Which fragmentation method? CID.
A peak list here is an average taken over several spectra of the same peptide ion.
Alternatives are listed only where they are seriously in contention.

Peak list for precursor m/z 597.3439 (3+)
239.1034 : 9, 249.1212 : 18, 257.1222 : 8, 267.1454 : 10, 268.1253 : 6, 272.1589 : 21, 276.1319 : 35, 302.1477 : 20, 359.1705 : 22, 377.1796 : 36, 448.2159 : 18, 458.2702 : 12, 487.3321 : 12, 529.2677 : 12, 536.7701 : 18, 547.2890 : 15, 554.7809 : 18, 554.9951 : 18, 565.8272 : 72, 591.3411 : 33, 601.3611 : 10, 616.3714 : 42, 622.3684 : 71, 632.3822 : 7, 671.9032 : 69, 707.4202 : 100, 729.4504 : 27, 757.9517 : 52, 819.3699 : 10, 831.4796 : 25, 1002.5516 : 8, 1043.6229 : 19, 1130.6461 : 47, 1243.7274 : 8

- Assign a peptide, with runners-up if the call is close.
  GAFTAVLSGGSLIEALRK
Certainty: 99%

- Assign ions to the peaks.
  249.1212: FT internal; 272.1589: TAV internal; 276.1319: b3; 359.1705: b4-H2O; 377.1796: b4; 448.2159: b5; 487.3321: y4; 529.2677: b6-H2O; 547.2890: b6; 565.8272: y11²⁺; 591.3411: precursor-H2O³⁺; 616.3714: y5; 622.3684: y12²⁺; 671.9032: y13²⁺; 707.4202: y14²⁺; 729.4504: y6; 757.9517: y15²⁺; 831.4796: y16²⁺; 1043.6229: y10; 1130.6461: y11; 1243.7274: y12